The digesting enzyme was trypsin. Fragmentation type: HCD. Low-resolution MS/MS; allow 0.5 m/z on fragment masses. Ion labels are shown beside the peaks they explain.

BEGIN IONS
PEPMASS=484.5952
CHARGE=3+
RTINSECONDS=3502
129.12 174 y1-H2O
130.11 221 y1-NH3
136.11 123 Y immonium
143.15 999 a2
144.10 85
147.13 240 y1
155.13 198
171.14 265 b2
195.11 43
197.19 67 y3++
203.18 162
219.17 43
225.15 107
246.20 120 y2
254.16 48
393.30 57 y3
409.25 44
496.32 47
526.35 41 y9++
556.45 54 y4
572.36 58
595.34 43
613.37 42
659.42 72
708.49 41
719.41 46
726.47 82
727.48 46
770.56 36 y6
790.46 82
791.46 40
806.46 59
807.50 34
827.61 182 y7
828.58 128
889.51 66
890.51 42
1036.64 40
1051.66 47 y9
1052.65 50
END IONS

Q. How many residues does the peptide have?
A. Length: 13 residues.

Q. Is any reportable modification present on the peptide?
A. No reportable modification.

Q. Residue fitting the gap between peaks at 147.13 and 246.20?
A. A residue mass of 99.07, that of valine (V), matches the observed gap of 99.07.

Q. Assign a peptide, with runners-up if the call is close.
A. AVVMSHGTLYFVK
Reliability: very strong, 99%
Alternative assignments: -

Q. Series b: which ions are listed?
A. b2.